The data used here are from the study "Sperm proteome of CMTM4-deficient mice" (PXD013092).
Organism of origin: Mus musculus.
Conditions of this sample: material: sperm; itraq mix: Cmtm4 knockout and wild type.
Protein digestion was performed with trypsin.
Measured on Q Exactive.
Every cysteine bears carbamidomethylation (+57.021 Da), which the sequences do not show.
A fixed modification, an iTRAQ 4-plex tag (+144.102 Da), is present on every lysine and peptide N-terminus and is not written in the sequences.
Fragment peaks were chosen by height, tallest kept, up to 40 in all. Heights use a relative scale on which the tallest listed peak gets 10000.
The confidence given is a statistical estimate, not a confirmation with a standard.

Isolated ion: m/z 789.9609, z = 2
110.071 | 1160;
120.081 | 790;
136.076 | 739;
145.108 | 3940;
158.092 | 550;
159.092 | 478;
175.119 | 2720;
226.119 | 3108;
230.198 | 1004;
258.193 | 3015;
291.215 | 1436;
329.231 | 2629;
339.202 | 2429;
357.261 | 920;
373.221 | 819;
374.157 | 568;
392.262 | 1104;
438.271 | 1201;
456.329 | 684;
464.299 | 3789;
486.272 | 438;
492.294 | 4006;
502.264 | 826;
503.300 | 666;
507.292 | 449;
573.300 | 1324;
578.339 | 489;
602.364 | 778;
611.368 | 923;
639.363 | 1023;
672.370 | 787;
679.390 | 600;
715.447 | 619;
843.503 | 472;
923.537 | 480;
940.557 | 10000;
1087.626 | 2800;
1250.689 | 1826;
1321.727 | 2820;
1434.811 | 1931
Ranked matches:
- IAYFPQIVSVAAR, probability 99%
Mods: only the fixed ones; Formula: C72[13C]3H119N18[15N]O18; Mass error: +1.3 ppm; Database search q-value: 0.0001; Protein match: Isochorismatase domain-containing protein 2A (Isoc2a, P85094); Protein's organism: Mus musculus; Termini: one end was not made by the enzyme
Assignments:
imm F	120.081
imm Y	136.076
whole tag	145.108
y1-NH3	158.092
y1	175.119
int. PQ	226.119
a1	230.198
b1	258.193
b2	329.231
int. PQI	339.202
int. PQIV	438.271
a3	464.299
y5-NH3	486.272
b3	492.294
y6	602.364
a4	611.368
b4	639.363
y7	715.447
y8	843.503
y9-NH3	923.537
y9	940.557
y10	1087.626
y11	1250.689
y12	1321.727